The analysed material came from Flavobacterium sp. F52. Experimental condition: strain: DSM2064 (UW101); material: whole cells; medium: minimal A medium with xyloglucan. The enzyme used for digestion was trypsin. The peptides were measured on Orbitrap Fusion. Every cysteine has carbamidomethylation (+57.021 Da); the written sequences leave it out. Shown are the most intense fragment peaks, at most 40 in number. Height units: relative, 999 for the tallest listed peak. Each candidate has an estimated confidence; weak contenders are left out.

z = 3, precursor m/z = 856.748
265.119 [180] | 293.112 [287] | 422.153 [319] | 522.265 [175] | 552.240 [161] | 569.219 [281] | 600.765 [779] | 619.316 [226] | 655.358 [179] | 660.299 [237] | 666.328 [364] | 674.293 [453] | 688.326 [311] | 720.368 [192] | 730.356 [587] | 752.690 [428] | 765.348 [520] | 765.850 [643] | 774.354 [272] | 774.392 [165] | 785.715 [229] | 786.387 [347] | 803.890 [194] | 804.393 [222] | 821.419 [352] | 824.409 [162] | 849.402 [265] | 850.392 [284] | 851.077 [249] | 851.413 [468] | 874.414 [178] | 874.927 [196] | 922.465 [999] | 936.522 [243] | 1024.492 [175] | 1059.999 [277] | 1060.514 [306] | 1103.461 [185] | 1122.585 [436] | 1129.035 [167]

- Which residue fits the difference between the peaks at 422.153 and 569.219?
  Taking the difference yields 147.066, in agreement with phenylalanine (F), residue mass 147.068.

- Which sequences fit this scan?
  {"YEEFYKNEPFVTVTTTNINMK": "99%"}

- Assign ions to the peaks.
  a2 265.119
b2 293.112
b3 422.153
b8^2 552.240
b4 569.219
b9^2 600.765
y5 619.316
b10^2 674.293
y6 720.368
b12-18^2 765.348
b12-17^2 765.850
b12^2 774.354
y7-17 804.393
y7 821.419
prec-17^3 851.077
prec-17^3 isotope 851.413
b14^2 874.414
y8 922.465
b8 1103.461
y10 1122.585